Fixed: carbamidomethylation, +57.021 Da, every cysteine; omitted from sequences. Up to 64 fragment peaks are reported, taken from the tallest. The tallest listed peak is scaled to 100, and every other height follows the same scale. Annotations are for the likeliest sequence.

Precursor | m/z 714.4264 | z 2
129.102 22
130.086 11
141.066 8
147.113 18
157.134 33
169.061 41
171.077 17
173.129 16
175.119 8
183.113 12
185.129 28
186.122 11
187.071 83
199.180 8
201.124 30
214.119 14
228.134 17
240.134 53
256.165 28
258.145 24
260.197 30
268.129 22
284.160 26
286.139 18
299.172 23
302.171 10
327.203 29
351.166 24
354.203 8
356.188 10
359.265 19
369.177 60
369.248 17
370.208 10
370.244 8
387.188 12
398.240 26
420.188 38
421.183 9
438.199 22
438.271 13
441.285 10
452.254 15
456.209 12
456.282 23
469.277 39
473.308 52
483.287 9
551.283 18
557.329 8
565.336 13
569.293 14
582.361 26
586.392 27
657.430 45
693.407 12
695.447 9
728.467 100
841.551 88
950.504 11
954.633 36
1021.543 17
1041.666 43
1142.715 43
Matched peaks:
147.113	y1 +K
260.197	y2 +L
359.265	y3 +V
473.308	y4 +N
586.392	y5 +I
657.430	y6 +A
728.467	y7 +A
841.551	y8 +I
954.633	y9 +L
1041.666	y10 +S
1142.715	y11 +T
187.071	b2 +EG
286.139	b3 +V
387.188	b4 +T
129.102	y1-H2O
130.086	y1-NH3
456.282	y4-NH3
169.061	b2-H2O
268.129	b3-H2O
369.177	b4-H2O
456.209	b5-H2O
569.293	b6-H2O
258.145	a3
157.134	int IA-CO
173.129	int VT-CO
183.113	int VT-H2O
185.129	int IA
186.122	int NV-CO
201.124	int VT
214.119	int NV
228.134	int IN
256.165	int IAA
284.160	int TSL-H2O
299.172	int AIN
302.171	int TSL
327.203	int INV
369.248	int LIAA
370.208	int AAIN
398.240	int AINV
Putative IDs:
#1 EGVTSLIAAINVLK | 99%
PTMs: none; Molecular formula: C64H114N16O20; Theoretical neutral mass: 1426.8395 Da; Error: -0.9 ppm; Explained intensity: 74%; Cleavages seen: 12 of 13; Observed mass: 1426.838 Da; Order not fixed by the main ion series: E1-G2

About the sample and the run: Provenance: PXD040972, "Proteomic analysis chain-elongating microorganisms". A chain-elongating enrichment culture dominated by Clostridium kluyveri was grown in batch bioreactors with ethanol as the only substrate (or with added acetate or butyrate) to test whether the catabolic stoichiometry shifts, for example to direct ethanol-to-hexanoate conversion. Whole-cell shotgun proteomics compared biomass from the inoculum with samples taken at the start of later metabolic phases of the ethanol-only batch, each injected in technical replicate. Sample conditions: organism: Clostridium kluyveri-dominated enrichment culture; material: cell pellet; medium: mineral medium. Digestion enzyme: trypsin. MS/MS on Q Exactive, fragmentation by HCD.